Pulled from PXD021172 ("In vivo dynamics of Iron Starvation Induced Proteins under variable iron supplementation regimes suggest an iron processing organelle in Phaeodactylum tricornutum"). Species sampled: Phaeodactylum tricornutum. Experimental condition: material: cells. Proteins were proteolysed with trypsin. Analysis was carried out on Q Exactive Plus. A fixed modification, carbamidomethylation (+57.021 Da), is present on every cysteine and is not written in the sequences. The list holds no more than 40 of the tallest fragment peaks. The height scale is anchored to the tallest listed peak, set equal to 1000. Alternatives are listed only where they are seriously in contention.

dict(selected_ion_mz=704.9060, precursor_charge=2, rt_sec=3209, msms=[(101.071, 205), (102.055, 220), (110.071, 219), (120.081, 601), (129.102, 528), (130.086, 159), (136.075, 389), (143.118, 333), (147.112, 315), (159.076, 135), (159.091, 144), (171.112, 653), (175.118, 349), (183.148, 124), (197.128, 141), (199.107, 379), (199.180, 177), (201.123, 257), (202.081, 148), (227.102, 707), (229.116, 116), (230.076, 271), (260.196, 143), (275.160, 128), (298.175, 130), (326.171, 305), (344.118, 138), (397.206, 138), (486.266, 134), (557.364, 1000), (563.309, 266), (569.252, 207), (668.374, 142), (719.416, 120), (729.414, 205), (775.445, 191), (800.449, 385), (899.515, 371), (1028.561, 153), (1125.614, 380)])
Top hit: VALPEVAGDPSIIK
Match probability: 0.99
Not ruled out: none found
PTMs: none; Molecular formula: C64H109N15O20; Monoisotopic mass: 1407.7973 Da; Explained intensity: 66%; Source protein: Acetyl-coenzyme A carboxylase carboxyl transferase subunit beta domain-containing protein (PTTT1_LOCUS11168, A0A8J9X1Y7); Organism: Phaeodactylum tricornutum; Observed mass: 1407.797 Da
Peak labels: y5 = 557.36, internal PE = 227.10, b2 = 171.11, y1-H2O = 129.10, y8 = 800.45, y11 = 1125.61, internal PE-CO = 199.11, y9 = 899.52, a2 = 143.12, y1 = 147.11, internal PEV = 326.17, y11^2+ = 563.31, internal SI = 201.12, E immonium = 102.06, internal PEVAGD = 569.25, y7 = 729.41, y1-NH3 = 130.09, y10 = 1028.56, y2 = 260.20, internal PEVA = 397.21, internal PSI = 298.18, internal EV = 229.12